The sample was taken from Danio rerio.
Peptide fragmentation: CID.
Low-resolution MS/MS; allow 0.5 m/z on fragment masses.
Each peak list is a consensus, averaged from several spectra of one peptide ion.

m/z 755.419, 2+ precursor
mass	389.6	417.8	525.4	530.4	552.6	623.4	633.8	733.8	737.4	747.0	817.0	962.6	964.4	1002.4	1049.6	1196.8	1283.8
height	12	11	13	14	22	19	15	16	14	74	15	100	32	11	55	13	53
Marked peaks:
389.6: y3 +TIR
552.6: y4 +Y
623.4: y5 +A
962.6: y8 +PEL
1049.6: y9 +S
525.4: y9++
1196.8: y10 +F
1283.8: y11 +S
530.4: b5-H2O
Rank 1: LISFSPELAYTIR
Chance of being right: 99%
Modifications: none | Chemical formula: C71H112N16O20 | Calculated monoisotopic mass: 1508.8239 Da | Intensity explained: 62% | Stretches of unproven order: P6-L8, T11-R13